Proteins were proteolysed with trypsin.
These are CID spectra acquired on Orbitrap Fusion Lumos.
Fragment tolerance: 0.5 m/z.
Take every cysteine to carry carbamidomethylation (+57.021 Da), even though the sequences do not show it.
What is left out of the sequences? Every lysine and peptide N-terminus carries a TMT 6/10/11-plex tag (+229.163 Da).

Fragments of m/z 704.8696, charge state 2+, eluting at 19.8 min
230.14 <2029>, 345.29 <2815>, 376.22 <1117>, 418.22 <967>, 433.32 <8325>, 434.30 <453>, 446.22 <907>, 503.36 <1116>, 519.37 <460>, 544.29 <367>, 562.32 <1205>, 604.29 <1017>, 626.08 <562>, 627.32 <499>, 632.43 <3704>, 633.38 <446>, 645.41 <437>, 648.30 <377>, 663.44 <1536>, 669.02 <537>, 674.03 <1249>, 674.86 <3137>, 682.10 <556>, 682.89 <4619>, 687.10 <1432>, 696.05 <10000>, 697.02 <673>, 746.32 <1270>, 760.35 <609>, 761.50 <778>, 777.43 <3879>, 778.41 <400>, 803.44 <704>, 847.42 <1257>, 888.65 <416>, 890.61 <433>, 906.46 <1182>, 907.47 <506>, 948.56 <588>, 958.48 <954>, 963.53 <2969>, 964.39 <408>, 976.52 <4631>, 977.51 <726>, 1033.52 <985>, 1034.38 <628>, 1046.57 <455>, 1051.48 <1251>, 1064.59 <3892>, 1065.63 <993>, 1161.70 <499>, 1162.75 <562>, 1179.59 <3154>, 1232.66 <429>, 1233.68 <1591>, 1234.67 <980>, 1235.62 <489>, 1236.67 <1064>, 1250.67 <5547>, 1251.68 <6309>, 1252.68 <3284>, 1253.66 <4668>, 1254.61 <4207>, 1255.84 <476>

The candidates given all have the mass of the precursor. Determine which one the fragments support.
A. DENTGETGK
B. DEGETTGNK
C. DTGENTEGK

DTGENTEGK, choice C. Tally of matched b and y ions: 8 for A, 6 for B and 16 for C.

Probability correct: 0.99
Fragment matches: {"376.22": "y1+", "433.32": "y2+", "562.32": "y3+", "663.44": "y4+", "777.43": "y5+", "906.46": "y6+", "963.53": "y7+", "1064.59": "y8+", "345.29": "b1+", "446.22": "b2+", "503.36": "b3+", "632.43": "b4+", "746.32": "b5+", "847.42": "b6+", "976.52": "b7+", "1033.52": "b8+", "544.29": "y3-H2O+", "645.41": "y4-H2O+", "760.35": "y5-NH3+", "1046.57": "y8-H2O+", "958.48": "b7-H2O+", "418.22": "a2+", "948.56": "a7+", "696.05": "parent-H2O++", "434.30": "y2+ iso1", "633.38": "b4+ iso1", "778.41": "y5+ iso1", "907.47": "y6+ iso1", "964.39": "y7+ iso1", "977.51": "b7+ iso1", "1034.38": "b8+ iso1", "1065.63": "y8+ iso1"}